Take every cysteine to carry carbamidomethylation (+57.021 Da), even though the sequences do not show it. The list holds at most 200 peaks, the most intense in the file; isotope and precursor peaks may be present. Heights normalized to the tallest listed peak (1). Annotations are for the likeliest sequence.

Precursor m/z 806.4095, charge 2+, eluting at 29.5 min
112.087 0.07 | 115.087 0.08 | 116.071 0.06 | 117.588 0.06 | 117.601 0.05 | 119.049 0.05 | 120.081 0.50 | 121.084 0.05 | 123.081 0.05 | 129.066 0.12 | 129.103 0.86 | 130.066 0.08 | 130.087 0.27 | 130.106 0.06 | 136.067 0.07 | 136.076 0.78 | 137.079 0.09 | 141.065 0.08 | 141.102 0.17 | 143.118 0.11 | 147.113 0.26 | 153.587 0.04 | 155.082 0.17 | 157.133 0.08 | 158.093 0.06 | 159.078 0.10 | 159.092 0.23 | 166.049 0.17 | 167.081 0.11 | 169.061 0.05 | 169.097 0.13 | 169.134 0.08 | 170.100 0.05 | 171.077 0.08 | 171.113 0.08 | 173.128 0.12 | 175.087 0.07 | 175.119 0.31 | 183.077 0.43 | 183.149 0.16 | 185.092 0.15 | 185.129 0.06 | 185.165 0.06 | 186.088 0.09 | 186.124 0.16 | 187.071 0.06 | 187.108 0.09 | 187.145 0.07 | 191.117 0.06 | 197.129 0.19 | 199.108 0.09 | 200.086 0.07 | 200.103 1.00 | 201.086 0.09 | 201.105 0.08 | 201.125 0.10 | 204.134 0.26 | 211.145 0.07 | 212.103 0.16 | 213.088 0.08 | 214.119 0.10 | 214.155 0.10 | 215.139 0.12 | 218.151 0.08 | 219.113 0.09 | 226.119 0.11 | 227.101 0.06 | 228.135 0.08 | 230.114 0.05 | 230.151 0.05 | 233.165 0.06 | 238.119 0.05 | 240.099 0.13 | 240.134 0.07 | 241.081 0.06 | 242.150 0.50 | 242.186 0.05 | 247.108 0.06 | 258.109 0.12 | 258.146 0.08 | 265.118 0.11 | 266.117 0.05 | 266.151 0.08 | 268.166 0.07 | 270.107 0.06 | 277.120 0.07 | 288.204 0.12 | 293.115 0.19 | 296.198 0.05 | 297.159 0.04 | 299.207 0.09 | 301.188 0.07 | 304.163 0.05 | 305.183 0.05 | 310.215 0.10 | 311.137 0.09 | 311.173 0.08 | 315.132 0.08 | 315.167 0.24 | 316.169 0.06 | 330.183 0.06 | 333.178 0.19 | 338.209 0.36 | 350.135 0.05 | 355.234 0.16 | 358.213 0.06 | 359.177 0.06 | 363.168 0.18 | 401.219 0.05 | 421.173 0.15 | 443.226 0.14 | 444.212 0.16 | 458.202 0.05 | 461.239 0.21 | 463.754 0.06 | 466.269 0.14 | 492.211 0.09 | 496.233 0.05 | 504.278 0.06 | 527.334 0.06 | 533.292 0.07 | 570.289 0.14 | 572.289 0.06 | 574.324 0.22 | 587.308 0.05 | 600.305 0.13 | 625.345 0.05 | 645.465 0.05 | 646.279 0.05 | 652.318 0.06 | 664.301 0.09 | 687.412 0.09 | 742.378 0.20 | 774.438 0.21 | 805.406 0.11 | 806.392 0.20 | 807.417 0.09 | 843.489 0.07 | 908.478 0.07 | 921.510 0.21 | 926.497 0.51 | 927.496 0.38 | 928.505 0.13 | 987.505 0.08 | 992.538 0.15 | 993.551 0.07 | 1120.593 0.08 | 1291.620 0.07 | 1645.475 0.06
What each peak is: Imm-F at 120.081; Imm-F iso1 at 121.084; y1-H2O at 129.103; y1-NH3 at 130.087; y1-H2O iso1 at 130.106; Imm-Y at 136.076; Imm-Y iso1 at 137.079; y1 at 147.113; b2-NH3 at 183.077; y2-H2O at 186.124; y2-NH3 at 187.108; b2 at 200.103; b2 iso1 at 201.105; y2 at 204.134; internal QEG at 315.132; y3-H2O at 315.167; y3-H2O iso1 at 316.169; y3 at 333.178; internal LLQ at 355.234; b3 at 363.168; internal QYE at 421.173; y4-H2O at 443.226; y4-NH3 at 444.212; y4 at 461.239; b4 at 492.211; y5 at 574.324; y6 at 687.412; y7 at 774.438; y8 at 921.510; y9 at 992.538; y10 at 1120.593
First choice: AQYEQAFSLLQEGK (confident)
PTMs: none
Formula: C72H110N18O24
Calculated monoisotopic mass: 1610.7940 Da
Precursor mass error: +6.5 ppm
Bonds covered: 12 of 13
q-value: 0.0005
Organism: Nitrospira moscoviensis
Precursor neutral mass: 1610.804 Da
Order not shown by the fragments: A1-Q2

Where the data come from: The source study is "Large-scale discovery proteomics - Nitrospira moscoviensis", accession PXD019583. The material is from Nitrospira moscoviensis. Experimental condition: strain: M-1; genome: NZ_CP011801.1; material: cells; medium: NOB mineral salts medium with nitrite; setting: membrane bioreactor, steady state; extract: membrane protein fraction (DDM solubilised). Proteins were subjected to digestion with trypsin. The data come from Q Exactive.